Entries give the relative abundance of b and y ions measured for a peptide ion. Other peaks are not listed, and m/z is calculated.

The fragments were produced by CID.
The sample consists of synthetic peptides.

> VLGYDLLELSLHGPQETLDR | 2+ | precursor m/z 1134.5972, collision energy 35
403.230|1 <y3>
433.245|1 <b4>
504.278|6 <y4>
548.271|3 <b5>
583.302|1 <y10++>
633.320|5 <y5>
661.356|4 <b6>
677.374|1 <b12++>
683.360|2 <y12++>
754.411|1 <b14++>
761.379|1 <y6>
774.440|3 <b7>
804.423|9 <y14++>
818.441|1 <b15++>
858.432|25 <y7>
860.965|13 <y15++>
882.962|1 <b16++>
903.482|10 <b8>
915.453|100 <y8>
918.479|8 <y16++>
933.486|1 <b17++>
990.028|2 <b18++>
1000.010|4 <y17++>
1016.566|9 <b9>
1028.521|18 <y18++>
1047.541|2 <b19++>
1052.512|62 <y9>
1085.063|4 <y19++>
1103.598|9 <b10>
1165.596|23 <y10>
1216.682|4 <b11>
1252.628|46 <y11>
1353.741|38 <b12>
1365.712|24 <y12>
1410.763|13 <b13>
1494.755|20 <y13>
1507.816|1 <b14>
1607.839|7 <y14>
1635.874|1 <b15>
1720.923|3 <y15>
1764.917|4 <b16>
1835.950|2 <y16>
1865.964|1 <b17>
1979.048|1 <b18>
1999.013|1 <y17>

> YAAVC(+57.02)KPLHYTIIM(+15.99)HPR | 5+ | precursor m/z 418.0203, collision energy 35
136.589|100 <y2++>
137.082|9 <y3+++>
175.119|8 <y1>
186.094|1 <y4+++>
205.119|4 <y3++>
235.108|64 <b2>
261.483|4 <y6+++>
272.172|52 <y2>
306.145|11 <b3>
335.179|7 <y5++>
391.721|28 <y6++>
395.206|18 <y9+++>
395.699|18 <b7++>
405.213|3 <b4>
409.231|36 <y3>
435.553|7 <b11+++>
442.245|49 <y7++>
452.241|2 <b8++>
473.248|4 <b12+++>
507.950|20 <y12+++>
520.771|37 <b9++>
523.776|42 <y8++>
556.266|36 <y4>
561.294|63 <y13+++>
565.244|9 <b5>
592.306|19 <y9++>
594.316|70 <y14+++>
602.303|1 <b10++>
605.641|7 <b15+++>
641.675|2 <y16+++>
652.826|3 <b11++>
669.350|17 <y5>
693.339|1 <b6>
697.374|20 <y11++>
709.368|11 <b12++>
761.422|5 <y12++>
765.911|5 <b13++>
782.434|5 <y6>
790.392|1 <b7>
839.428|1 <b14++>
841.437|1 <y13++>
883.482|3 <y7>
903.476|1 <b8>
1040.535|1 <b9>
1046.545|1 <y8>
1183.604|1 <y9>

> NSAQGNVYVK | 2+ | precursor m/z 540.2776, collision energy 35
202.082|34 <b2>
246.181|9 <y2>
273.119|30 <b3>
340.192|3 <y6++>
401.178|23 <b4>
404.222|15 <y7++>
409.245|30 <y3>
439.740|25 <y8++>
458.199|9 <b5>
483.256|69 <y9++>
508.313|40 <y4>
572.242|9 <b6>
622.356|8 <y5>
671.311|11 <b7>
679.377|100 <y6>
807.436|87 <y7>
834.374|16 <b8>
878.473|69 <y8>
933.442|36 <b9>
965.505|7 <y9>

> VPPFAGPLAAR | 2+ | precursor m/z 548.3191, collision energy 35
175.119|1 <y1>
197.128|10 <b2>
246.156|1 <y2>
264.169|1 <y5++>
294.181|1 <b3>
317.193|1 <y3>
328.198|1 <y7++>
430.277|1 <y4>
441.250|3 <b4>
450.259|38 <y9++>
498.785|100 <y10++>
512.287|10 <b5>
527.330|3 <y5>
569.308|2 <b6>
584.352|14 <y6>
655.389|8 <y7>
666.361|1 <b7>
779.445|1 <b8>
802.457|3 <y8>
850.482|1 <b9>
899.510|69 <y9>
921.519|1 <b10>
996.562|1 <y10>

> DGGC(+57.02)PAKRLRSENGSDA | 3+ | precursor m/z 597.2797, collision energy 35
173.056|1 <b2>
205.082|6 <y2>
230.077|5 <b3>
292.114|1 <y3>
349.135|1 <y4>
390.108|8 <b4>
418.181|2 <y8++>
421.701|2 <b8++>
463.178|3 <y5>
474.723|4 <y9++>
478.243|2 <b9++>
487.161|3 <b5>
552.773|29 <y10++>
556.293|19 <b10++>
558.198|5 <b6>
592.221|1 <y6>
599.809|1 <b11++>
616.821|3 <y11++>
652.339|6 <y12++>
664.330|19 <b12++>
679.253|5 <y7>
686.293|4 <b7>
700.866|100 <y13++>
721.352|10 <b13++>
749.863|22 <b14++>
780.881|23 <y14++>
793.379|66 <b15++>
809.392|29 <y15++>
835.354|3 <y8>
837.902|5 <y16++>
842.394|26 <b8>
850.892|92 <b16++>
948.438|2 <y9>
955.478|1 <b9>
1104.539|1 <y10>
1111.579|1 <b10>
1232.634|1 <y11>

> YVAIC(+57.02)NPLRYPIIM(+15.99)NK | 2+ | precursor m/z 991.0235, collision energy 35
334.176|7 <b3>
408.191|19 <y3>
447.260|4 <b4>
521.275|25 <y4>
544.289|3 <b9++>
582.334|1 <y9++>
607.291|5 <b5>
625.821|3 <b10++>
630.860|3 <y10++>
634.359|3 <y5>
674.348|7 <b11++>
687.882|2 <y11++>
721.334|8 <b6>
731.412|70 <y6>
767.897|14 <y12++>
787.432|8 <b13++>
818.387|3 <b7>
824.439|23 <y13++>
859.958|23 <y14++>
860.949|34 <b14++>
894.475|41 <y7>
909.492|9 <y15++>
931.471|15 <b8>
1050.576|14 <y8>
1087.572|73 <b9>
1163.661|5 <y9>
1250.635|100 <b10>
1260.713|30 <y10>
1347.688|3 <b11>
1374.756|14 <y11>
1460.772|66 <b12>
1534.787|19 <y12>
1573.856|84 <b13>
1647.871|2 <y13>
1718.908|4 <y14>
1720.891|18 <b14>
1817.976|1 <y15>
1834.934|2 <b15>

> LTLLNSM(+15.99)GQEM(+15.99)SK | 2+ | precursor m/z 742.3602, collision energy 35
215.139|1 <b2>
234.145|5 <y2>
328.223|9 <b3>
381.180|15 <y3>
421.673|1 <y7++>
441.307|12 <b4>
465.189|2 <y8++>
510.223|23 <y4>
522.210|3 <y9++>
555.350|13 <b5>
578.752|21 <y10++>
635.294|54 <y11++>
638.281|5 <y5>
642.382|5 <b6>
685.818|14 <y12++>
695.303|36 <y6>
789.417|5 <b7>
842.338|20 <y7>
846.439|2 <b8>
929.370|56 <y8>
974.498|10 <b9>
1043.413|100 <y9>
1103.540|11 <b10>
1156.497|29 <y10>
1250.576|11 <b11>
1269.581|6 <y11>
1337.608|6 <b12>
1370.629|1 <y12>

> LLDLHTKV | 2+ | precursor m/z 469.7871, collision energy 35
227.175|31 <b2>
242.648|2 <y4++>
246.181|5 <y2>
299.190|2 <y5++>
342.202|20 <b3>
347.200|16 <b6++>
347.229|16 <y3>
356.703|18 <y6++>
411.248|43 <b7++>
413.245|20 <y7++>
455.286|3 <b4>
484.288|14 <y4>
592.345|15 <b5>
597.372|15 <y5>
693.393|8 <b6>
712.399|100 <y6>
821.488|6 <b7>
825.483|11 <y7>

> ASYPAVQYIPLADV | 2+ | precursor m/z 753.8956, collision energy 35
233.113|2 <y2>
304.150|5 <y3>
322.140|1 <b3>
417.234|1 <y4>
419.193|1 <b4>
490.230|3 <b5>
514.287|100 <y5>
589.298|48 <b6>
627.371|17 <y6>
717.357|18 <b7>
790.435|16 <y7>
880.420|13 <b8>
918.493|74 <y8>
993.504|76 <b9>
1017.562|5 <y9>
1088.599|1 <y10>
1090.557|1 <b10>
1185.651|13 <y11>
1203.641|6 <b11>
1274.678|10 <b12>
1389.705|3 <b13>
1435.747|1 <y13>

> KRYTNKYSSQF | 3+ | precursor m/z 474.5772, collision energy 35
143.105|1 <b2++>
166.086|10 <y1>
224.637|1 <b3++>
275.161|1 <b4++>
285.203|1 <b2>
294.145|1 <y2>
332.182|1 <b5++>
380.187|1 <y6++>
381.177|1 <y3>
396.230|7 <b6++>
437.209|1 <y7++>
448.267|7 <b3>
468.209|1 <y4>
477.761|1 <b7++>
487.733|1 <y8++>
521.277|5 <b8++>
549.314|1 <b4>
564.793|7 <b9++>
569.264|1 <y9++>
628.823|100 <b10++>
631.272|1 <y5>
647.315|1 <y10++>
663.357|1 <b5>
759.367|1 <y6>
791.452|1 <b6>
873.410|1 <y7>
954.516|1 <b7>
974.458|1 <y8>
1041.548|1 <b8>
1128.580|1 <b9>
1137.521|1 <y9>